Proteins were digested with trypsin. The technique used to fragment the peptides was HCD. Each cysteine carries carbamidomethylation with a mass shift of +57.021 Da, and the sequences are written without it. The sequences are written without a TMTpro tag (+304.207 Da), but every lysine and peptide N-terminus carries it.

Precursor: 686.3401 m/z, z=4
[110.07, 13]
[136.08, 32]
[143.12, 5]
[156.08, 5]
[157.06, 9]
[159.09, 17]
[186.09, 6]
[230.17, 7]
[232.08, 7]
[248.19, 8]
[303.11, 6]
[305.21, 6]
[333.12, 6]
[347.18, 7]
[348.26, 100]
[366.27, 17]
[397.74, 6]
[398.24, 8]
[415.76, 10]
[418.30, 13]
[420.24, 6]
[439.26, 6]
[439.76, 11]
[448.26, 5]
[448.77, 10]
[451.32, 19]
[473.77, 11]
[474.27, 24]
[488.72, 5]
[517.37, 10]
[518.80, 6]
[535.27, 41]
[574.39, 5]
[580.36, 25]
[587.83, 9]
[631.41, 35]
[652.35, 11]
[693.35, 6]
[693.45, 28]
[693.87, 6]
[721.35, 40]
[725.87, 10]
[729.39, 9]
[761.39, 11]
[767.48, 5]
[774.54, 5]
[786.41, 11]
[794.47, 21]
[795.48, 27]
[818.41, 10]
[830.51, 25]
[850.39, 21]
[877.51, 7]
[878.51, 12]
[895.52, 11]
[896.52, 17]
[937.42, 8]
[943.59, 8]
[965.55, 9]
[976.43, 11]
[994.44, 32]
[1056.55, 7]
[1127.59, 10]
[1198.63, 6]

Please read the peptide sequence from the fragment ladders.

The precursor m/z of 686.3401 at charge 4+ translates to a neutral mass of 2741.331 Da.

y ions in order from the C-terminus, measured from water plus a proton (19.018):
y1 451.32: +432.30 = K(+304.21)
y2 580.36: +129.04 = E
y3 693.45: +113.09 = L/I
y4 830.51: +137.06 = H
y5 943.59: +113.08 = L/I
From the final y ion to the full peptide (MH+): 1798.75 = a stretch that the mass alone does not identify

The b-ion series, read from the N-terminus, with a start of 1.007 (one proton):
b1 420.24: +419.23 = D with the terminal +304.21
b2 535.27: +115.03 = D
b3 721.35: +186.08 = W
b4 850.39: +129.04 = E
b5 937.42: +87.03 = S
b6 994.44: +57.02 = G

Given the precursor mass, the b ion at 994.44 and the y ion at 943.59 break bonds that are 805.32 apart: a stretch that the mass alone does not identify

The steps fix DDWESG[805.32 Da]LHLEK, where a mass stands for residues that they leave open. Any L could be I.

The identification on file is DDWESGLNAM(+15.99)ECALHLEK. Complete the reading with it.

805.32: LNAM(+15.99)EC(+57.02)A, 805.310 by calculation
The whole peptide comes to 2741.329 Da, against 2741.331 measured.

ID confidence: confident
Marked peaks: b2+ at 535.27; b3+ at 721.35; b6+ at 994.44; y3+ at 693.45; y4+ at 830.51; y2+ at 580.36; b4+ at 850.39; y1+ at 451.32; W immonium at 159.09; H immonium at 110.07; y11-CH4SO++ at 786.41; y8++ at 652.35; y10++ at 761.39; b6-H2O+ at 976.43; y9++ at 725.87; y4++ at 415.76; y11++ at 818.41; y10-CH4SO++ at 729.39; y7++ at 587.83; b5+ at 937.42; y5+ at 943.59; int(NAM(+15.99)) at 333.12; y9-CH4SO++ at 693.87; cleaved tag at 305.21; a3+ at 693.35; b1+ at 420.24